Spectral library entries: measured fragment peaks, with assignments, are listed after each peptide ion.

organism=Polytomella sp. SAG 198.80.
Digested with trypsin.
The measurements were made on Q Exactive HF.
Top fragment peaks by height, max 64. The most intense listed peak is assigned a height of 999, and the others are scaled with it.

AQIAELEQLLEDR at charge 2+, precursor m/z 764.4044
[120.081,11]
[175.119,26] [y1+]
[183.076,26] [b2-NH3+]
[200.102,104] [b2+]
[290.145,22] [y2+]
[313.185,45] [b3+]
[314.165,11]
[318.180,12]
[371.191,12] [internal LEQ]
[419.184,28] [y3+]
[442.227,12] [internal QIAE]
[460.238,23]
[484.271,12]
[513.258,10]
[532.271,54] [y4+]
[642.398,14]
[645.355,72] [y5+]
[684.361,16]
[729.419,67]
[756.390,39] [y6-NH3+]
[773.414,126] [y6+]
[779.405,17]
[842.502,71]
[850.442,65]
[902.455,300] [y7+]
[963.516,44]
[1015.538,438] [y8+]
[1126.566,74] [y9-H2O+]
[1144.582,432] [y9+]
[1215.619,999] [y10+]
[1328.703,638] [y11+]
Assignment confidence: firm, 99%

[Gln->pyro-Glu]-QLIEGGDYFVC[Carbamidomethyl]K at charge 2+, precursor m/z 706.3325
[120.080,54] [imm F]
[129.101,38] [y1-H2O+]
[136.075,80] [imm Y]
[147.112,40] [y1+]
[175.118,32]
[185.091,46]
[197.127,35] [a2+]
[227.174,32]
[243.132,36]
[249.158,92]
[277.153,29]
[284.159,96]
[298.210,54]
[307.141,147] [y2+]
[310.210,36] [a3+]
[314.096,63]
[338.206,37] [b3+]
[341.105,28]
[359.117,23]
[367.194,22]
[369.247,40]
[385.133,74]
[388.217,183]
[397.240,26]
[404.145,27]
[406.208,107] [y3+]
[408.266,25]
[418.286,25]
[424.217,76]
[425.217,86]
[446.285,43]
[457.202,21]
[476.171,24]
[479.301,35]
[484.200,34]
[504.168,34]
[537.298,78]
[540.207,30]
[553.273,78] [y4+]
[608.332,100]
[614.308,21]
[621.369,151]
[631.291,22]
[651.234,27]
[674.303,24]
[680.373,165]
[702.331,100]
[716.333,103] [y5+]
[724.323,39]
[736.389,120]
[776.342,44]
[793.461,228]
[823.380,36]
[827.354,34]
[858.300,33]
[865.436,230]
[888.379,61] [y7+]
[906.539,439]
[945.400,321] [y8+]
[1005.612,99]
[1012.503,999]
[1074.439,142] [y9+]
[1125.583,733]
[1224.642,256]
Assignment confidence: firm, 99%